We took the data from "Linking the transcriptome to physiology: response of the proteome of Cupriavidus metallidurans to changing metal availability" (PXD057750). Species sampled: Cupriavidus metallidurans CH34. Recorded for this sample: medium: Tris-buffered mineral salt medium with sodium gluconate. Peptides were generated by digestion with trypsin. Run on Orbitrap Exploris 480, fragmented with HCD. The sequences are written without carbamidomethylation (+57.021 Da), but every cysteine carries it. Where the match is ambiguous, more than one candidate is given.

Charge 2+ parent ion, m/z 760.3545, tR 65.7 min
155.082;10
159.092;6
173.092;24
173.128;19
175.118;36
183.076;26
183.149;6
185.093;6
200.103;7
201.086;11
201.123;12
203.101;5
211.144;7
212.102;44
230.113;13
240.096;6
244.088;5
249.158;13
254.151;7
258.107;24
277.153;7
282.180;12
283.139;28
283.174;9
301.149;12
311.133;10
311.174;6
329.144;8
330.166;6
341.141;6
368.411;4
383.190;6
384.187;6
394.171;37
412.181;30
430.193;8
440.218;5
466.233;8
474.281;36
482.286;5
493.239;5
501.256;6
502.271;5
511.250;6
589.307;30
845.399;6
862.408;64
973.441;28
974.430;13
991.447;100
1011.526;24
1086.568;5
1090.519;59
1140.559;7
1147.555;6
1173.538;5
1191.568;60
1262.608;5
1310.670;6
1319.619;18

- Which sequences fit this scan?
  EAGATVETGDDWIR
Chance of being right: 0.99
Competing matches: none

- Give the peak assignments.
  159.092	imm. W
173.092	a2
173.128	internal TV-CO
175.118	y1
183.076	b2-H2O
200.103	internal AGA
201.086	b2
201.123	internal TV
230.113	a3
240.096	b3-H2O
258.107	b3
301.149	a4
311.133	b4-H2O
329.144	b4
330.166	internal TVE
412.181	b5-H2O
430.193	b5
474.281	y3
511.250	b6-H2O
589.307	y4
862.408	y7
973.441	y8-H2O
991.447	y8
1090.519	y9
1191.568	y10
1262.608	y11
1319.619	y12

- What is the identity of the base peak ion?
  You are looking at y8 at m/z 991.447, which corresponds to the last 8 residues (ETGDDWIR), charge 1+.